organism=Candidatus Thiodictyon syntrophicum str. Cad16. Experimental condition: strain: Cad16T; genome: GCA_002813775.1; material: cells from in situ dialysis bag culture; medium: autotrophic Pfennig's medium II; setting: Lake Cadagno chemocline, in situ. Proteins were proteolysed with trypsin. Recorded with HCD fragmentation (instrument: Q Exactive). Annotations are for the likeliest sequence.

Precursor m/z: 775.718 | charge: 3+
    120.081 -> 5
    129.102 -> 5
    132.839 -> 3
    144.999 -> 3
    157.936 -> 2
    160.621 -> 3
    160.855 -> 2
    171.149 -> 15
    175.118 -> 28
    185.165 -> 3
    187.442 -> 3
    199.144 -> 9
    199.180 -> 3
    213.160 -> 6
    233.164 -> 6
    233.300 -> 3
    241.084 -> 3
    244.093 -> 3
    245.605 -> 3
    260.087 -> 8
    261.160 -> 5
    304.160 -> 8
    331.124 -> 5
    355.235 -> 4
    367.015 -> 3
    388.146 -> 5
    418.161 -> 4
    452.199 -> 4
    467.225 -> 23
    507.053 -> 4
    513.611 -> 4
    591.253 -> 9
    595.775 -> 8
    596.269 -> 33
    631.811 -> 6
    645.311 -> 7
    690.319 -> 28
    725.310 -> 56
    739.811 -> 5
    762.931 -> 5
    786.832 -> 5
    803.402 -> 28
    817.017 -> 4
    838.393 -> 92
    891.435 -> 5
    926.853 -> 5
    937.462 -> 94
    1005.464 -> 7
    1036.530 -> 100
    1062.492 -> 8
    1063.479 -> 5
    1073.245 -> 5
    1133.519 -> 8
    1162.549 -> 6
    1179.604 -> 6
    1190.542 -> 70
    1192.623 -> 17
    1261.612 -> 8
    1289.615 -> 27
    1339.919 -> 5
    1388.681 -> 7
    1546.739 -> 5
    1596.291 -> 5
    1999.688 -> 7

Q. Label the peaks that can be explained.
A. 175.118 -> y1 +R | 304.160 -> y2 +E | 467.225 -> y3 +Y | 596.269 -> y4 +E | 725.310 -> y5 +E | 838.393 -> y6 +L | 937.462 -> y7 +V | 1036.530 -> y8 +V | 1192.623 -> y10 +GV | 591.253 -> b5 | 690.319 -> b6 +V | 803.402 -> b7 +L | 1005.464 -> b9 +SD | 1062.492 -> b10 +G | 1133.519 -> b11 +A | 1190.542 -> b12 +G | 595.775 -> b12 2+ | 1289.615 -> b13 +V | 645.311 -> b13 2+ | 1388.681 -> b14 +V | 1162.549 -> a12 | 1261.612 -> a13 | 171.149 -> int(VV-CO) | 185.165 -> int(VL-CO) | 199.144 -> int(VV) | 213.160 -> int(VL) | 244.093 -> int(DGA) | 260.087 -> int(SDG) | 331.124 -> int(SDGA) | 355.235 -> int(GVVV) | 120.081 -> F immonium

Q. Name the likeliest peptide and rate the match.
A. DRDGFVLSDGAGVVVLEEYER
Confidence in the match: 0.99
Close rivals: -

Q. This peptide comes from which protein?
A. 3-oxoacyl-[acyl-carrier-protein] synthase 2 (THSYN_16075, A0A2K8U9S1), residues 226 to 246.

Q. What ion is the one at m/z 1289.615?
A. m/z 1289.615: b13, the first 13 residues (DRDGFVLSDGAGV), charge 1+.

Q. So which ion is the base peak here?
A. m/z: 1036.530 | Ion: y8 | Description: the last 8 residues (VVLEEYER), charge 1+

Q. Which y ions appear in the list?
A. y1, y2, y3, y4, y5, y6, y7, y8 and y10.